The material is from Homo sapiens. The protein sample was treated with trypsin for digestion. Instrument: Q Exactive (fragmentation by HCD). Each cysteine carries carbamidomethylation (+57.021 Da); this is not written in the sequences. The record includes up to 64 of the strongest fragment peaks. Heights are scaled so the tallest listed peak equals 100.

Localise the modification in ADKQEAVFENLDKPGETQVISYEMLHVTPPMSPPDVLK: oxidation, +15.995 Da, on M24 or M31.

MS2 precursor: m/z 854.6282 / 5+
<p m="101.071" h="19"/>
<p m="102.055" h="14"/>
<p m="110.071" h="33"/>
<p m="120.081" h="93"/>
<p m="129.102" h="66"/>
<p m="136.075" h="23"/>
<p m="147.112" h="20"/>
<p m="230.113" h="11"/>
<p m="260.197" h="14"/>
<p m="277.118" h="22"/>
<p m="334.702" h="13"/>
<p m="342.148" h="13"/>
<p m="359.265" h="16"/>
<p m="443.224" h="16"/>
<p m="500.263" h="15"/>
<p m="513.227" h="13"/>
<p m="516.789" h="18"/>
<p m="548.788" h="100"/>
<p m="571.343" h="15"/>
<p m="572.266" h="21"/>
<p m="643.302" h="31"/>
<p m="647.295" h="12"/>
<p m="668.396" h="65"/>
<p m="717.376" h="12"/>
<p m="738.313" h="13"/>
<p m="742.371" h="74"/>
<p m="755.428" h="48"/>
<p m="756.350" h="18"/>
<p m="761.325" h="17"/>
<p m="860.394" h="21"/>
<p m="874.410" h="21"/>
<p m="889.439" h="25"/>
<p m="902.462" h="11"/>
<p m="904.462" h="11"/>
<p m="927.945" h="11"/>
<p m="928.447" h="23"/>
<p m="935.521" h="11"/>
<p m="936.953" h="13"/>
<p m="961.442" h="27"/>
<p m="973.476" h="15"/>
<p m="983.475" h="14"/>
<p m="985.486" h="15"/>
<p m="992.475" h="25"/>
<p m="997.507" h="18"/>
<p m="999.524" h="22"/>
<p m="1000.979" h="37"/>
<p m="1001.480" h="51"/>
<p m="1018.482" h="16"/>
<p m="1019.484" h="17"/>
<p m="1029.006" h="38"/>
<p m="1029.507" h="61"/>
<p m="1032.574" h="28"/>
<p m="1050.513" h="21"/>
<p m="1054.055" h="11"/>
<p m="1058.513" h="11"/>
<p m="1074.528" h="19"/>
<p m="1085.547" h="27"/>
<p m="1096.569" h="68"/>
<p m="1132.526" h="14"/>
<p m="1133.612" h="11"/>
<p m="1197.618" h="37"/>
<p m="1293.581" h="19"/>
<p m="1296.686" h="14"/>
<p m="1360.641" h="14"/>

For y10 2+ at 548.788, y10 at 1096.569 and y11 at 1197.618, M31 gives a match and placement on M24 gives none. ADKQEAVFENLDKPGETQVISYEMLHVTPPM(ox)SPPDVLK, with M31 as the site.

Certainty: 99%
Fragment assignments: 101.07 = imm. Q | 102.06 = imm. E | 110.07 = imm. H | 120.08 = imm. F | 129.10 = y1-H2O | 136.08 = imm. Y | 147.11 = y1 | 230.11 = int(TQ) | 260.20 = y2 | 277.12 = int(FE) | 334.70 = y6 2+ | 342.15 = int(PPM(ox)) | 359.27 = y3 | 443.22 = b4 | 500.26 = y9 2+ | 513.23 = int(PGETQ) | 516.79 = y10-CH4SO 2+ | 548.79 = y10 2+ | 571.34 = y5 | 572.27 = b5 | 643.30 = b6 | 668.40 = y6 | 717.38 = y13 2+ | 742.37 = b7 | 755.43 = y7 | 889.44 = b8 | 902.46 = y8 | 927.95 = b17-H2O 2+ | 928.45 = b17-H2O 2+ isotope | 935.52 = y9-CH4SO | 936.95 = b17 2+ | 985.49 = y17 2+ | 992.48 = b18-NH3 2+ | 999.52 = y9 | 1000.98 = b18 2+ | 1001.48 = b18 2+ isotope | 1018.48 = b9 | 1019.48 = b9 isotope | 1029.01 = y18 2+ | 1029.51 = y18 2+ isotope | 1032.57 = y10-CH4SO | 1050.51 = b19 2+ | 1058.51 = b28 3+ | 1085.55 = y19 2+ | 1096.57 = y10 | 1132.53 = b10 | 1133.61 = y11-CH4SO | 1197.62 = y11 | 1296.69 = y12 | 1360.64 = b12